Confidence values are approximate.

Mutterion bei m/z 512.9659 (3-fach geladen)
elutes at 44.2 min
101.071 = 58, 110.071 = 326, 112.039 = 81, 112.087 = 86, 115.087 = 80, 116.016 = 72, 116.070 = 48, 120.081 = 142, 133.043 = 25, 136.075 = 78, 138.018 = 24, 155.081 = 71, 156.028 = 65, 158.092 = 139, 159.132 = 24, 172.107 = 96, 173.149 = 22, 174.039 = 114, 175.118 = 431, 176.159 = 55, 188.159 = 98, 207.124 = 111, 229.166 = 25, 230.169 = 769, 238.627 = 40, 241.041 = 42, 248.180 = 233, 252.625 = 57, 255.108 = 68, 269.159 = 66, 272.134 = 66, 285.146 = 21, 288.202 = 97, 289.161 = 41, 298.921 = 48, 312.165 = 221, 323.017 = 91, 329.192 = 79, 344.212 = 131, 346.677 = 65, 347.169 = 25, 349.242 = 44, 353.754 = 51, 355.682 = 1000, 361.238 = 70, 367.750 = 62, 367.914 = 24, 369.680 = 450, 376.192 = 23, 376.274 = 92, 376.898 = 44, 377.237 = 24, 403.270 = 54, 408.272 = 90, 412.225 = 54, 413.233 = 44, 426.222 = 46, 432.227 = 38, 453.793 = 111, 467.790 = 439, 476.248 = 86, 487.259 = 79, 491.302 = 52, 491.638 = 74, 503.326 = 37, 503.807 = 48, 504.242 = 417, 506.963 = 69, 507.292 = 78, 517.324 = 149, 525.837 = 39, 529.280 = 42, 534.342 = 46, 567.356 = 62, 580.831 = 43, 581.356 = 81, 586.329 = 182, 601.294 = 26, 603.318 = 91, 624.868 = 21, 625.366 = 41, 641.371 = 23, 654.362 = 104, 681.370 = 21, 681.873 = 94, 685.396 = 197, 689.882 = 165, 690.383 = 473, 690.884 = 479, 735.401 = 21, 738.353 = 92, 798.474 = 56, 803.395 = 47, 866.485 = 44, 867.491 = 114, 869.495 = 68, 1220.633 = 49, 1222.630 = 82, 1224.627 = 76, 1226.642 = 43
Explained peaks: 175.12 y_1 +R, 289.16 y_2 +N, 376.19 y_3 +S, 603.32 y_5 +VQ, 803.40 y_7 +AE, 580.83 y_8^2+ +K[+229.1629], 377.24 b_1 +[+229.1629]-F, 367.75 b_2^2+ +K[+229.1629], 403.27 b_3^2+ +A, 467.79 b_4^2+ +E, 517.32 b_5^2+ +V, 581.36 b_6^2+ +Q, 624.87 b_7^2+ +S, 158.09 y_1-NH3, 272.13 y_2-NH3, 349.24 a_1, 506.96 prec-H2O^3+, 507.29 prec-NH3^3+, 101.07 immonium Q, 112.09 immonium R-NH3, 120.08 immonium F, 230.17 cleaved tag
Possible peptides:
- [+229.1629]-FK[+229.1629]AEVQSNR	0.99
Modifications: a TMT 6/10/11-plex tag on the N-terminus and a TMT 6/10/11-plex tag on K2 | Chemical formula: C62[13C]8H115N17[15N]2O19 | Intensity explained: 26% | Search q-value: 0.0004 | Neutral mass: 1535.876 Da | Stretches of unproven order: none

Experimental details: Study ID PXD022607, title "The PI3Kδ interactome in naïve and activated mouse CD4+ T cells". The sample was taken from Mus musculus. Recorded for this sample: material: CD4+ T cell blasts; extract: streptavidin affinity purification; mixed: p110δ-AviTag vs control pull-down, unstimulated vs TCR-stimulated. The digestion used trypsin. Mass spectrometer: Q Exactive Plus. Fragmentation method: HCD.